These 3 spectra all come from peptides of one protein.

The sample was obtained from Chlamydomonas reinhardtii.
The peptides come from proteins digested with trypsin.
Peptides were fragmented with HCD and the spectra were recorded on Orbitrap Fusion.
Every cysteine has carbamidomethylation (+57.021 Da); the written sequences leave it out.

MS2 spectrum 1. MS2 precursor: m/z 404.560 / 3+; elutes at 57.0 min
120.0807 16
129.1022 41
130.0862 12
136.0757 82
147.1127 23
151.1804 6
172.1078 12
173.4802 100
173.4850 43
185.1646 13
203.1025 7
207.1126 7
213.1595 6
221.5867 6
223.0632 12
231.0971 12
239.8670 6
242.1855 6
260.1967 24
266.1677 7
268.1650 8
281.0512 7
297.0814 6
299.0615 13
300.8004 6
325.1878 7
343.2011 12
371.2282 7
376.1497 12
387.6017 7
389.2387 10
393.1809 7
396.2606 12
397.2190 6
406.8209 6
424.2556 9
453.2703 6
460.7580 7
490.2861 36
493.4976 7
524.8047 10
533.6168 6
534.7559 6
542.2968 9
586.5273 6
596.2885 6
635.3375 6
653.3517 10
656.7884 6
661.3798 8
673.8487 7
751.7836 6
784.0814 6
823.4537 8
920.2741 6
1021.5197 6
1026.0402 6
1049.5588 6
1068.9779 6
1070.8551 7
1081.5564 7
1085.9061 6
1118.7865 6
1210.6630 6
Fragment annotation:
- 129.1022: y1-H2O+
- 130.0862: y1-NH3+
- 136.0757: imm Y
- 147.1127: y1+
- 242.1855: y2-H2O+
- 260.1967: y2+
- 268.1650: int PGL
- 371.2282: y3-H2O+
- 389.2387: y3+
- 396.2606: int KPGL
- 460.7580: y8++
- 490.2861: y4+
- 524.8047: y9++
- 542.2968: b5-NH3+
- 635.3375: y5-H2O+
- 653.3517: y5+
- 823.4537: y7+
Likeliest peptide: YKPGLYTELK - confident, 99%

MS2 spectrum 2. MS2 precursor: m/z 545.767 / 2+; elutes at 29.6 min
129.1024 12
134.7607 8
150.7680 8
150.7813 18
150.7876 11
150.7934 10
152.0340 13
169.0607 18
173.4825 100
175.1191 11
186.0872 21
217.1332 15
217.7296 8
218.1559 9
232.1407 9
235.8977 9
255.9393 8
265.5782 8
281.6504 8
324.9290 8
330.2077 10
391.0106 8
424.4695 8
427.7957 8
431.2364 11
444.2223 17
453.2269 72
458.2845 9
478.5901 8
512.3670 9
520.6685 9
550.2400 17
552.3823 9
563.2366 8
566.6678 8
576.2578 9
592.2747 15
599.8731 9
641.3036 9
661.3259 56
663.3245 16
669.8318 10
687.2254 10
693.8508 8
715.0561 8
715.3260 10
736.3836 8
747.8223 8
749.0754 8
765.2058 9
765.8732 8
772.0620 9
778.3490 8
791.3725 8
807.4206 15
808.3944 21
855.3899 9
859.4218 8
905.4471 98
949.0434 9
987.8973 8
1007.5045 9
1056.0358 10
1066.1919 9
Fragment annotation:
- 169.0607: b2-NH3+
- 175.1191: y1+
- 186.0872: b2+
- 431.2364: y3+
- 444.2223: y7-H2O++
- 453.2269: y7++
- 661.3259: y5+
- 791.3725: y6-NH3+
- 808.3944: y6+
- 905.4471: y7+
Likeliest peptide: GQPFTEQQR - confident, 99%

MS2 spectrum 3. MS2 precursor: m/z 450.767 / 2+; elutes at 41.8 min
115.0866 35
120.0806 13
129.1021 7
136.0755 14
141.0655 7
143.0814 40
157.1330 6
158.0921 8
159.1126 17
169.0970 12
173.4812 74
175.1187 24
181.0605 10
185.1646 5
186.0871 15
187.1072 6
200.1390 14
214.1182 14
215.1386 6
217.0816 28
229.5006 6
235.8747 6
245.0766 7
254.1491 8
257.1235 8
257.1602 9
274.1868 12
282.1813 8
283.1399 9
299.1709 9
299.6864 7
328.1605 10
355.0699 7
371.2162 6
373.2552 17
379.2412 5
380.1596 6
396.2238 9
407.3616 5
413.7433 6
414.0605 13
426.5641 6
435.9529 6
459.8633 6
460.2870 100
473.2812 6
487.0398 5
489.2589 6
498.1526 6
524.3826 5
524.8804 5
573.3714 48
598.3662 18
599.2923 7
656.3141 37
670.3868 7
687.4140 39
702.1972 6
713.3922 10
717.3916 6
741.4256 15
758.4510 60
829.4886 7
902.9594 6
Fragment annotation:
- 115.0866: a2+
- 143.0814: b2+
- 158.0921: y1-NH3+
- 159.1126: int SV-CO
- 169.0970: int SV-H2O
- 175.1187: y1+
- 186.0871: int AN
- 187.1072: int SV
- 214.1182: b3+
- 257.1235: int AAN
- 257.1602: y2-NH3+
- 274.1868: y2+
- 299.1709: int ANI
- 328.1605: b4+
- 371.2162: y7-NH3++
- 373.2552: y3+
- 460.2870: y4+
- 573.3714: y5+
- 670.3868: y6-NH3+
- 687.4140: y6+
- 741.4256: y7-NH3+
- 758.4510: y7+
- 829.4886: y8+
Likeliest peptide: AAANISVVR - confident, 99%

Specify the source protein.
Coproporphyrinogen III oxidase isoform CPX2 (CPX2, Q4U0V8).

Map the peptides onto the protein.
AAANISVVR (105-113), YKPGLYTELK (204-213), GQPFTEQQR (272-280).

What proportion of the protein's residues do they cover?
The peptides cover 28 of the 349 residues, i.e. 8%.